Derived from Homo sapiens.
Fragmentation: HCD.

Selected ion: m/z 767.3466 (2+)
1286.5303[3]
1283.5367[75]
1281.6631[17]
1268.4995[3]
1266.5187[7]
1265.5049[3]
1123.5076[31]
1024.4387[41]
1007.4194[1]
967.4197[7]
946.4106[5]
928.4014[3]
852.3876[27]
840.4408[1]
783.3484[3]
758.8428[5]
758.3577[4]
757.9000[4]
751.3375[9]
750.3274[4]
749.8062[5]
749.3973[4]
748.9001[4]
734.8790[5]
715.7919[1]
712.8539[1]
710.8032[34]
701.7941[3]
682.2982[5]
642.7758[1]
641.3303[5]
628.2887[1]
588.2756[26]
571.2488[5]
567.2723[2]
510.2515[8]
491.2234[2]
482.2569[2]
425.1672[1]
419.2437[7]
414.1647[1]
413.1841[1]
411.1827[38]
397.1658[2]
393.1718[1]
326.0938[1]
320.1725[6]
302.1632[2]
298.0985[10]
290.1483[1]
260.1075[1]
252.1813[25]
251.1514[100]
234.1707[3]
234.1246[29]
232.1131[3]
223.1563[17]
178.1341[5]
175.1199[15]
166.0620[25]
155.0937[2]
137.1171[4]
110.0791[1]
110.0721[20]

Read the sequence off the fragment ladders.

Precursor (2+) at m/z 767.3466: neutral mass 1532.679 Da.

Start at 19.018 (water plus a proton) and follow the y series from the C-terminus:
y1 175.1199: +156.1021 = R
y2 290.1483: +115.0284 = D
y4 491.2234: +201.0751 = a mass that would fit N + S
y5 588.2756: +97.0522 = P
y6 751.3375: +163.0619 = Y
y7 852.3876: +101.0501 = T
y8 967.4197: +115.0321 = D
y9 1024.4387: +57.0190 = G
y10 1123.5076: +99.0689 = V
y11 1283.5367: +160.0291 = C(+57.02)
Last y ion to whole peptide (MH+): 250.15 = a mass that would fit H + L/I

b series read N-terminus first; origin at a proton (1.007):
b2 251.1514: +250.1441 = a mass that would fit H + L/I
b3 411.1827: +160.0313 = C(+57.02)
b4 510.2515: +99.0688 = V
b5 567.2723: +57.0208 = G
b6 682.2982: +115.0259 = D
b7 783.3484: +101.0502 = T
b8 946.4106: +163.0622 = Y

Together the steps give [gap 250.1441]C[Carbamidomethyl]VGDTYP[gap 201.0751]DR, with each open stretch written as its mass.

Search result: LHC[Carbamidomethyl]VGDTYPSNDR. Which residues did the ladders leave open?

LH weighs 250.143, for the gap of 250.1441.
SN weighs 201.075, for the gap of 201.0751.
The whole peptide comes to 1532.668 Da, against 1532.679 measured.

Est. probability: 0.99
Fragment assignments:
110.0721,immonium H
175.1199,y1+
223.1563,a2+
232.1131,C[Carbamidomethyl]V-CO internal
251.1514,b2+
260.1075,C[Carbamidomethyl]V internal
290.1483,y2+
298.0985,HC[Carbamidomethyl] internal
393.1718,b3-H2O+
397.1658,HC[Carbamidomethyl]V internal
411.1827,b3+
414.1647,PSND internal
482.2569,a4+
491.2234,y4+
510.2515,b4+
567.2723,b5+
571.2488,y5-NH3+
588.2756,y5+
682.2982,b6+
701.7941,y12-H2O++
710.8032,y12++
751.3375,y6+
783.3484,b7+
852.3876,y7+
928.4014,b8-H2O+
946.4106,b8+
967.4197,y8+
1007.4194,y9-NH3+
1024.4387,y9+
1123.5076,y10+
1266.5187,y11-NH3+
1283.5367,y11+